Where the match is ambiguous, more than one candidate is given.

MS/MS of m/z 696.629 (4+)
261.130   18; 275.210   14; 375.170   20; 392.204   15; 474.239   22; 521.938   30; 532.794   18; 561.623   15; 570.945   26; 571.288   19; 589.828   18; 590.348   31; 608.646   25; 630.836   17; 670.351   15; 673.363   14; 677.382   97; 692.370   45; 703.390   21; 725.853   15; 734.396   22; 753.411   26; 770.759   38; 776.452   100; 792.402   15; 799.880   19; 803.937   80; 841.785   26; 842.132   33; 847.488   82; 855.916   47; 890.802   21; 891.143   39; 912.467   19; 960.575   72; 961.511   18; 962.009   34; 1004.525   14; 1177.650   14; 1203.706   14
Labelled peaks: [(275.210, "y2"), (590.348, "y5"), (677.382, "y6"), (776.452, "y7"), (847.488, "y8"), (960.575, "y9"), (753.411, "y13²⁺"), (803.937, "y14²⁺"), (961.511, "y17²⁺"), (770.759, "y20³⁺"), (841.785, "y22³⁺"), (890.802, "y23³⁺"), (261.130, "b2"), (375.170, "b3"), (474.239, "b4"), (734.396, "b6"), (855.916, "b14²⁺"), (912.467, "b15²⁺"), (1004.525, "b17²⁺"), (630.836, "b11-H2O²⁺"), (692.370, "parent-NH3⁴⁺"), (891.143, "y23³⁺+i"), (962.009, "y17²⁺+i")]
Rank 1: LM(+15.99)NVFLKDSITTW(+15.99)EILAVSLSDKK
Posterior probability: 70%
Observed mass: 2782.487 Da

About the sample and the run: Species sampled: Bos taurus. Sample conditions: material: feces; setting: rewilded free-ranging herd, forest and coastal foraging; extract: microbial cell protein, in-gel tryptic digest. enzyme=trypsin. Source instrument: timsTOF Pro.